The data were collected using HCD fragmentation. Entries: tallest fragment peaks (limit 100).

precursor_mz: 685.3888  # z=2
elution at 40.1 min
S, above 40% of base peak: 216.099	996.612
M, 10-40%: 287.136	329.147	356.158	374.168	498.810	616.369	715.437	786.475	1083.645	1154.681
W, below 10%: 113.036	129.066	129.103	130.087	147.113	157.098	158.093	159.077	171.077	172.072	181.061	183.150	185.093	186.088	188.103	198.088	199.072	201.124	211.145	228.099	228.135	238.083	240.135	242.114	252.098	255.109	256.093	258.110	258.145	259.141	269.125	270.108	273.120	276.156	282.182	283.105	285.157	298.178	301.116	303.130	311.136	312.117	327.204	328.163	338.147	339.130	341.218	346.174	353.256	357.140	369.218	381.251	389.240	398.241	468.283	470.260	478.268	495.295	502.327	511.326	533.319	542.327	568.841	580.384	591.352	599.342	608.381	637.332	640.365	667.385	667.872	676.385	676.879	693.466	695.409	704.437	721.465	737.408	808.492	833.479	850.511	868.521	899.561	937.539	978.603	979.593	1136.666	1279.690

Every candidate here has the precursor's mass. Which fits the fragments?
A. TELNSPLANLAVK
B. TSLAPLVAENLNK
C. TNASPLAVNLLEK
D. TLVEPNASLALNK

Selected: C, TNASPLAVNLLEK.

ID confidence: 0.99
Identified fragments:
| m/z | ion |
|---|---|
| 129.103 | y1-H2O |
| 130.087 | y1-NH3 |
| 147.113 | y1 |
| 157.098 | internal-SP-CO |
| 158.093 | internal-NA-CO |
| 159.077 | internal-AS |
| 183.150 | internal-PL-CO |
| 185.093 | internal-SP |
| 186.088 | internal-NA |
| 188.103 | a2 |
| 198.088 | b2-H2O |
| 199.072 | b2-NH3 |
| 211.145 | internal-PL |
| 216.099 | b2 |
| 228.135 | internal-NL |
| 255.109 | internal-NAS-H2O |
| 258.145 | y2-H2O |
| 259.141 | a3 |
| 269.125 | b3-H2O |
| 270.108 | b3-NH3 |
| 273.120 | internal-NAS |
| 276.156 | y2 |
| 282.182 | internal-PLA |
| 285.157 | internal-AVN |
| 287.136 | b3 |
| 298.178 | internal-SPL |
| 327.204 | internal-VNL |
| 341.218 | internal-NLL |
| 346.174 | a4 |
| 356.158 | b4-H2O |
| 357.140 | b4-NH3 |
| 374.168 | b4 |
| 381.251 | internal-PLAV |
| 389.240 | y3 |
| 398.241 | internal-LAVN |
| 470.260 | internal-NLLE |
| 495.295 | internal-PLAVN |
| 498.810 | y9++ |
| 502.327 | y4 |
| 533.319 | y10-H2O++ |
| 542.327 | y10++ |
| 568.841 | y11-H2O++ |
| 599.342 | y5-NH3 |
| 608.381 | internal-PLAVNL |
| 616.369 | y5 |
| 637.332 | b7-H2O |
| 676.385 | precursor-H2O++ |
| 676.879 | precursor-NH3++ |
| 715.437 | y6 |
| 786.475 | y7 |
| 899.561 | y8 |
| 978.603 | y9-H2O |
| 979.593 | y9-NH3 |
| 996.612 | y9 |
| 1083.645 | y10 |
| 1136.666 | y11-H2O |
| 1154.681 | y11 |